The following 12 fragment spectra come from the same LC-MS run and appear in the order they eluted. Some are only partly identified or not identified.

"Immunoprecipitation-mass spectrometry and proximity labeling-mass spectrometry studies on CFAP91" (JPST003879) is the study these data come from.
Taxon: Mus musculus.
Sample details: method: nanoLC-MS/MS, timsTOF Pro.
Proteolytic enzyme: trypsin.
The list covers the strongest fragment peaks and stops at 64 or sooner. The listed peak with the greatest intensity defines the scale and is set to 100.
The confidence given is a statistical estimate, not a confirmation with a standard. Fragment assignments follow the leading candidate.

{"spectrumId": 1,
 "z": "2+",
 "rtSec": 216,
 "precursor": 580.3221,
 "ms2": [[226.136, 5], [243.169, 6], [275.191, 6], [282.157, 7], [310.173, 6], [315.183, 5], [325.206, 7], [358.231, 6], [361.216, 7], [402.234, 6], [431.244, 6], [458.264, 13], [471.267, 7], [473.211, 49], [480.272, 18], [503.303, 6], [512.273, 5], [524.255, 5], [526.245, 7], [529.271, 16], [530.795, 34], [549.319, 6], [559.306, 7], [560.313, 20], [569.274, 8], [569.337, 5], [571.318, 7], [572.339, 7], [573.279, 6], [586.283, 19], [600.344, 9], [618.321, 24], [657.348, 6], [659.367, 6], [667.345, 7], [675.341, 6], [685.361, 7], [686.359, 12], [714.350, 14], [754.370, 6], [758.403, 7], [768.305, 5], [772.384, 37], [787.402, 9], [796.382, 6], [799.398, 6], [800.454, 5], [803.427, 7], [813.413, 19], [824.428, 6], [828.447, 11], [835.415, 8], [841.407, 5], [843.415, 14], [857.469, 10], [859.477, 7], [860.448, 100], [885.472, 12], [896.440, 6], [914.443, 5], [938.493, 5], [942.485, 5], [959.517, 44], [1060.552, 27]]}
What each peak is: 860.448: y7 | 959.517: y8 | 772.384: b7 | 530.795: y9++ | 1060.552: y9 | 560.313: y4 | 843.415: y7-NH3 | 885.472: b8 | 600.344: b6 | 572.339: a6 | 803.427: y6 | 571.318: precursor-H2O++ | 675.341: y5 | 754.370: b7-H2O | 942.485: y8-NH3
Hits:
1. VTVGKDD[+57.0215]IQK, probability 60%
2. VTVGKD[+57.0215]DIQK, probability 5%
3. VTVGK[+57.0215]DDIQK, probability 5%
Too few site-determining ions to place the modification firmly.

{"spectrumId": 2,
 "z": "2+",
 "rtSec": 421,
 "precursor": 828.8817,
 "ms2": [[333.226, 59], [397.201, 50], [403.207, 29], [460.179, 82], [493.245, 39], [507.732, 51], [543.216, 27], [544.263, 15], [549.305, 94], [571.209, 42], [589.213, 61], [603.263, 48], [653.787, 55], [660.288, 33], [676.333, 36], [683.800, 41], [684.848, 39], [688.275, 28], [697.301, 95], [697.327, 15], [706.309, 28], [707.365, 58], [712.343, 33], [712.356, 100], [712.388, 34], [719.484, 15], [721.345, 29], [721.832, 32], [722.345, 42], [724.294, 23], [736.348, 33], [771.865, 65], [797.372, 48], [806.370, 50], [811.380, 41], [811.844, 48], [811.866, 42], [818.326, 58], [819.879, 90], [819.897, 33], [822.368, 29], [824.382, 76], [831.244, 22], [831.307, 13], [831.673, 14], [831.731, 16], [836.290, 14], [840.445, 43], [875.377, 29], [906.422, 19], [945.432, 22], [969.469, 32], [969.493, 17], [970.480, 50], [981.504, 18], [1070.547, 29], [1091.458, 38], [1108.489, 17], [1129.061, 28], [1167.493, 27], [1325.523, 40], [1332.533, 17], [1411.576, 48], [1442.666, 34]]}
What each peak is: 712.356: y6 | 697.301: b12-H2O++ | 819.879: precursor-H2O++ | 460.179: b4 | 771.865: y13++ | 589.213: b5 | 653.787: b11-H2O++ | 1411.576: b12 | 840.445: y7 | 571.209: b5-H2O | 1091.458: b9-NH3 | 660.288: a6 | 712.343: y12-H2O++ | 721.345: y12++ | 688.275: b6 | 706.309: b12++ | 945.432: b8 | 969.493: y8 | 1108.489: b9
Hits:
1. [+57.0215]-GTEDEVEKYSESVK, probability 75%

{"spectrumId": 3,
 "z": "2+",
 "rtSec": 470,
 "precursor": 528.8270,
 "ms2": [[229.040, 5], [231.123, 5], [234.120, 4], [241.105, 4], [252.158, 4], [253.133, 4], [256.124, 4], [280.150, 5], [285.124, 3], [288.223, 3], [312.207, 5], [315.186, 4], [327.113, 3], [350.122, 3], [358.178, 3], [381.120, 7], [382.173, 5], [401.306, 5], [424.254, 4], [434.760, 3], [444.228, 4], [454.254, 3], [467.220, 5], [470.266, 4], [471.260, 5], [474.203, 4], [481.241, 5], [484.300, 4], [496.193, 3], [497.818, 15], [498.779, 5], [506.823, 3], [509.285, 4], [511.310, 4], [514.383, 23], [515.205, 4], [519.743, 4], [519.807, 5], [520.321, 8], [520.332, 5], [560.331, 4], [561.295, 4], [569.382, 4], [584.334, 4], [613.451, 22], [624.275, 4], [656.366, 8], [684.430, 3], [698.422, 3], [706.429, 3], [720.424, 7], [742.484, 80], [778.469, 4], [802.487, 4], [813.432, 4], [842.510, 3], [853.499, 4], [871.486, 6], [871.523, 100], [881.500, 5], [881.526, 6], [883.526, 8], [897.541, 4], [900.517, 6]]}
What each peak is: 871.523: y7 | 742.484: y6 | 613.451: y5 | 656.366: b5 | 520.321: precursor-NH3++ | 853.499: y7-H2O
Hits:
1. [+57.0215]-KEEVLILR, probability 50%
2. K[+57.0215]EEVLILR, probability 30%
Too few site-determining ions to place the modification firmly.

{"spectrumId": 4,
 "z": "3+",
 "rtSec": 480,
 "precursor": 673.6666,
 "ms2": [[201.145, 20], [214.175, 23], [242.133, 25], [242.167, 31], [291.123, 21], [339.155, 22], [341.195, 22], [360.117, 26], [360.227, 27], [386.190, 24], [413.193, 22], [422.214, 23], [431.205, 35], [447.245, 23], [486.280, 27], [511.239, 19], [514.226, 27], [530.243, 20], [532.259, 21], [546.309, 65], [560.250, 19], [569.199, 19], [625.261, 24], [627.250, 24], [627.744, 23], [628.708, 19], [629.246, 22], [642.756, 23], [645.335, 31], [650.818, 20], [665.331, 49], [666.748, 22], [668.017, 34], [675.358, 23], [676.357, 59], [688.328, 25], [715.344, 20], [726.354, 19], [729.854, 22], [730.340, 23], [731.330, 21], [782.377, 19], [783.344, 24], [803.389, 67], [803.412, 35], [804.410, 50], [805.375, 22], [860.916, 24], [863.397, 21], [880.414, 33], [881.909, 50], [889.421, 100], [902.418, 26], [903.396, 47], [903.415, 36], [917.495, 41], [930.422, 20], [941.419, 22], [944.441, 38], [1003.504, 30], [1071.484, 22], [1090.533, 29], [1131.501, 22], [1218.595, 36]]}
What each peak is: 889.421: y17++ | 546.309: y4 | 665.331: y12-NH3++ | 1218.595: y10 | 803.412: y6 | 880.414: y17-H2O++ | 645.335: y11++ | 1003.504: y8 | 1090.533: y9 | 860.916: y16++ | 447.245: y3 | 730.340: b8 | 675.358: y5 | 729.854: y13-NH3++
Hits:
1. [+57.0215]-AIGSASEGAQSSLQEVYHK, probability 40%

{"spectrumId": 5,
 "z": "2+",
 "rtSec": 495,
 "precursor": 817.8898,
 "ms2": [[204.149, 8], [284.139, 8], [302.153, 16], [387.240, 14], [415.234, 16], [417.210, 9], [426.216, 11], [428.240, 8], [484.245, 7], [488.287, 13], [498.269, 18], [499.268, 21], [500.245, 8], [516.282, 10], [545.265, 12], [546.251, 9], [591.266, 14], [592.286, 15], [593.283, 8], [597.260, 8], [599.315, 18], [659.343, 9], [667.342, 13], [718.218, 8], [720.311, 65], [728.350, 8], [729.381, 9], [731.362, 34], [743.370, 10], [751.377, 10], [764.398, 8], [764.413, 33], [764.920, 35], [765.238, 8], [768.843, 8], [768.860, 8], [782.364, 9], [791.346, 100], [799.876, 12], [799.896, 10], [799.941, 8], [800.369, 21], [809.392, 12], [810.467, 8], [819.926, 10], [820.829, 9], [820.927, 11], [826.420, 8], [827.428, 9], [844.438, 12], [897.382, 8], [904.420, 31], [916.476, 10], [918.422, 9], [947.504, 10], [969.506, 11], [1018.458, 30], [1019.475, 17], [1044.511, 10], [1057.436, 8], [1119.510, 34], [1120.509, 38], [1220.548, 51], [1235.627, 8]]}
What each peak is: 791.346: y6 | 720.311: y5 | 1220.548: y10 | 1120.509: y9 isotope | 1119.510: y9 | 731.362: b7 | 904.420: y7 | 1018.458: y8 | 599.315: b6-H2O | 591.266: y4 | 844.438: b8 | 809.392: precursor-NH3++ | 1044.511: b10 | 827.428: b8-NH3 | 826.420: b8-H2O
Hits:
1. VSDLTTNLAEEEE[+57.0215]K, probability 25%
2. VSDLTTNLAEEE[+57.0215]EK, probability 25%
3. VSDLTTNLAEE[+57.0215]EEK, probability 25%
Too few site-determining ions to place the modification firmly.

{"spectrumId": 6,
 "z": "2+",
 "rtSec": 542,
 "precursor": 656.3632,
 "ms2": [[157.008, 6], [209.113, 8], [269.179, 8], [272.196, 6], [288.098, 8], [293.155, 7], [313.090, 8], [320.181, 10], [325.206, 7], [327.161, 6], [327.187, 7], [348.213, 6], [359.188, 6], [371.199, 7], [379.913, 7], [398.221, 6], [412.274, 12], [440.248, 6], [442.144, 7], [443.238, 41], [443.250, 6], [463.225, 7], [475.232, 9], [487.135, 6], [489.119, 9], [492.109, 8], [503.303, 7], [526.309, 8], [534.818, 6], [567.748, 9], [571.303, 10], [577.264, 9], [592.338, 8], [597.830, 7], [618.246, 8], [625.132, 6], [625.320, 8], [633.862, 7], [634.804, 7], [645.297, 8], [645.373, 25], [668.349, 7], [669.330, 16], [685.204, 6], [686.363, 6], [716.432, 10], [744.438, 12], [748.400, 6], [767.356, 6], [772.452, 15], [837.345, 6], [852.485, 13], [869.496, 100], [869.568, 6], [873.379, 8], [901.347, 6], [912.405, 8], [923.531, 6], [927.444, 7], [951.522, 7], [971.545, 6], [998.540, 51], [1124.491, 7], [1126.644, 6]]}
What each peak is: 869.496: y7 | 998.540: y8 | 772.452: y6 | 852.485: y7-NH3 | 592.338: y10++ | 951.522: b9 | 923.531: a9 | 1126.644: y9
Hits:
1. [+57.0215]-AGKEPGLQIWR, probability 70%

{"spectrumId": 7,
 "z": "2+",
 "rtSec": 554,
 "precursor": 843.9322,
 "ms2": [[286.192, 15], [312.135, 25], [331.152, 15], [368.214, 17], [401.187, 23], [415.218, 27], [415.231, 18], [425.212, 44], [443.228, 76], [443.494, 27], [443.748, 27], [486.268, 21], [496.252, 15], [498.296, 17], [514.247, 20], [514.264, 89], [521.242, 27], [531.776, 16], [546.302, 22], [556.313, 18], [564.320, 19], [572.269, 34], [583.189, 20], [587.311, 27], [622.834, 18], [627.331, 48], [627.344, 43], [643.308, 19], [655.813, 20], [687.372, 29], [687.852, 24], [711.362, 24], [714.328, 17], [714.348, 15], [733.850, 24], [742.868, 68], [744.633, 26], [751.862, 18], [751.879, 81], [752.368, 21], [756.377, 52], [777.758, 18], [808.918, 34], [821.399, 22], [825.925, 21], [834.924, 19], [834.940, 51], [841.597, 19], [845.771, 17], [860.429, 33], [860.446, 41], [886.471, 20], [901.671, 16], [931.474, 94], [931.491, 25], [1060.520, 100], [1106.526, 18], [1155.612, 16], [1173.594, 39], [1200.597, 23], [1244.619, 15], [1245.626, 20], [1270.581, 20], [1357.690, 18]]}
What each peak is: 1060.520: y8 | 742.868: y12-H2O++ | 756.377: b7 | 627.331: b6 | 860.446: y6 | 1173.594: y9 | 587.311: y9++ | 931.491: y7 | 752.368: y12++ isotope | 514.247: b5 | 834.924: precursor-H2O++ | 622.834: y10++ | 751.862: y12++ | 1155.612: y9-H2O | 714.348: y5-H2O
Hits:
1. ALEEALEAKE[+57.0215]ELER, probability 10%
2. ALEEALEAKEE[+57.0215]LER, probability 10%
3. ALEEALEAKEELE[+57.0215]R, probability 10%
4. ALEEALEAK[+57.0215]EELER, probability 5%
Too few site-determining ions to place the modification firmly.

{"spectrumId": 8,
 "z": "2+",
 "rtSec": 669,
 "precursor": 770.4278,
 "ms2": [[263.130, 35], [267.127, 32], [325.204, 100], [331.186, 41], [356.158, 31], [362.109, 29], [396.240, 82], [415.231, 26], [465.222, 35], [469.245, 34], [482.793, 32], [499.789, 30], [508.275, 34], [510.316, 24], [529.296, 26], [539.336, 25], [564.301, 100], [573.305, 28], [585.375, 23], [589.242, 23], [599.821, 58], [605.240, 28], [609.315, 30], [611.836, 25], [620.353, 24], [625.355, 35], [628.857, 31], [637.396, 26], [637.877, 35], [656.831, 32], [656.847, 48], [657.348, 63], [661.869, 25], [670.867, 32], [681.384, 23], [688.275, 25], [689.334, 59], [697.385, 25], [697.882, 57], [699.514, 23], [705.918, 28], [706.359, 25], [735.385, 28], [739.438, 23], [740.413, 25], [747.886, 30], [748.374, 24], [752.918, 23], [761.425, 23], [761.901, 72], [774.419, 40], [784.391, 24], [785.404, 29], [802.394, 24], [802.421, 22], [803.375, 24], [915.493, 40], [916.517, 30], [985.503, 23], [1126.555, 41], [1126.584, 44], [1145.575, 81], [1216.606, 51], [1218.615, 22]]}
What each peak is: nothing assigned
Hits: no confident match

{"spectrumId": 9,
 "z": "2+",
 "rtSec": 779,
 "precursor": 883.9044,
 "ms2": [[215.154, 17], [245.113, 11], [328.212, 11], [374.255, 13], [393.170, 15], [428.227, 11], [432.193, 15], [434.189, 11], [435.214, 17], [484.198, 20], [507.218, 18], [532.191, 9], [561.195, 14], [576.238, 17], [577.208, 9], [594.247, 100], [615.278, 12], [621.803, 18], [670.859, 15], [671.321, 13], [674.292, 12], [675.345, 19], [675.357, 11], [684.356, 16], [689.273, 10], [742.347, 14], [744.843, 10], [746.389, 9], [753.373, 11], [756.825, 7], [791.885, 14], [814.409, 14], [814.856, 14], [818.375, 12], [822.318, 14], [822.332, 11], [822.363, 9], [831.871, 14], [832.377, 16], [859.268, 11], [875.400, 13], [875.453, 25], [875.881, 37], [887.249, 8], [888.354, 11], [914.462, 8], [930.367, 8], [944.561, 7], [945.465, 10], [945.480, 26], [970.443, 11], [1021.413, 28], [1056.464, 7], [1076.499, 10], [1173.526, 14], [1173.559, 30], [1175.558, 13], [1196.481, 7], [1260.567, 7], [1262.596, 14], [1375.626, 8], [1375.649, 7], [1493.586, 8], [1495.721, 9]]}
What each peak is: 1173.559: y10 | 1021.413: b9 | 945.480: y8 | 675.345: y5 | 621.803: y11-H2O++ | 875.400: precursor-NH3++ | 818.375: y14-NH3++ | 822.332: b7 | 744.843: y13-NH3++ | 1076.499: y9 | 577.208: b5-NH3 | 746.389: y6
Hits:
1. NFMNSPMAQAD[+57.0215]WVAK, probability 35%

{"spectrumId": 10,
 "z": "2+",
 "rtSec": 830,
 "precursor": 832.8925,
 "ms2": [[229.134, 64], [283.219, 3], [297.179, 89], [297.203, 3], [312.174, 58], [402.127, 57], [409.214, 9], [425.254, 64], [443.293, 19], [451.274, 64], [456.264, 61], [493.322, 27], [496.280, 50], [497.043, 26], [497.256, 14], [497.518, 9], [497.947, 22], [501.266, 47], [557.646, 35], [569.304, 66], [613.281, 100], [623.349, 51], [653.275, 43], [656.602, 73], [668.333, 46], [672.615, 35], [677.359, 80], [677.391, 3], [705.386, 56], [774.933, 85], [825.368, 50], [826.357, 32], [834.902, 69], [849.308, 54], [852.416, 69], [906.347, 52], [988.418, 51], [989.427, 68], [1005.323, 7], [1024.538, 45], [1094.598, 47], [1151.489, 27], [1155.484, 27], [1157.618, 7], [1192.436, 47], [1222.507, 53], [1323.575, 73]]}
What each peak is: 677.359: b6 | 1323.575: y10 | 1222.507: y9 | 988.418: y7 | 825.368: y6 | 496.280: b5-H2O | 653.275: y10-H2O++ | 1151.489: y8
Hits:
1. DLLTAYYD[+57.0215]VDYEK, probability 15%
2. DLLTAYYDVD[+57.0215]YEK, probability 15%
3. DLLTAYYDVDYE[+57.0215]K, probability 10%
Too few site-determining ions to place the modification firmly.

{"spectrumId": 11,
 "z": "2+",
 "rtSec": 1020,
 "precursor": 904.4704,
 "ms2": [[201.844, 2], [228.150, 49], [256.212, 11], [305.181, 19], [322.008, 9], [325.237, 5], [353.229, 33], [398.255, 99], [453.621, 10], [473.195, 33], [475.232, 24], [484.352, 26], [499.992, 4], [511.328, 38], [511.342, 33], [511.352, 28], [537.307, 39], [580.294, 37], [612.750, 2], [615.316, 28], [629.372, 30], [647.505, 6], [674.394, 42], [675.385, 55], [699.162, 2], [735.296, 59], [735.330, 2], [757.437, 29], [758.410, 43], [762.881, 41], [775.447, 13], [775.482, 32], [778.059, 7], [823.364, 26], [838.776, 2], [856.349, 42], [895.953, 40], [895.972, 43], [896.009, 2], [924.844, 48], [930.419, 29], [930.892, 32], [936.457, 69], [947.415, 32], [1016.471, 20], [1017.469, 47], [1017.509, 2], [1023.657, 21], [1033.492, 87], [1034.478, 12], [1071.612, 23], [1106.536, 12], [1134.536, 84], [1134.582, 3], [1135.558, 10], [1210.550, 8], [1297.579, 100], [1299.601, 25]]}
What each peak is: 1033.492: y8 | 1134.536: y9 | 936.457: y7 | 758.410: b6-NH3 | 674.394: b5 | 762.881: y12++ | 895.953: precursor-NH3++ | 511.328: b4 | 757.437: b6-H2O | 823.364: y6 | 1016.471: y8-NH3 | 775.447: b6
Hits:
1. [+57.0215]-ILNLYTPLNEFEER, probability 40%

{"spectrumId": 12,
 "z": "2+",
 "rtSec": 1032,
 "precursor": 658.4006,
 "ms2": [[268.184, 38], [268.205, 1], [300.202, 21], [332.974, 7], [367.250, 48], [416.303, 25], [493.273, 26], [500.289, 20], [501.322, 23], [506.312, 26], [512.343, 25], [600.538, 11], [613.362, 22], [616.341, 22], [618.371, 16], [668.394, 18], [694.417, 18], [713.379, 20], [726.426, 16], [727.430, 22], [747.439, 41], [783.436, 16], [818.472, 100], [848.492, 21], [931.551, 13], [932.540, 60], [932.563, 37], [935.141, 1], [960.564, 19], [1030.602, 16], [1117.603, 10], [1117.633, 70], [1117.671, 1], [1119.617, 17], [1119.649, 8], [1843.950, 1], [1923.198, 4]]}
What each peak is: 818.472: y7 | 1117.633: y10 | 747.439: y6 | 1030.602: y9 | 931.551: y8
Hits:
1. VVSVIAE[+57.0215]LLSTK, probability 35%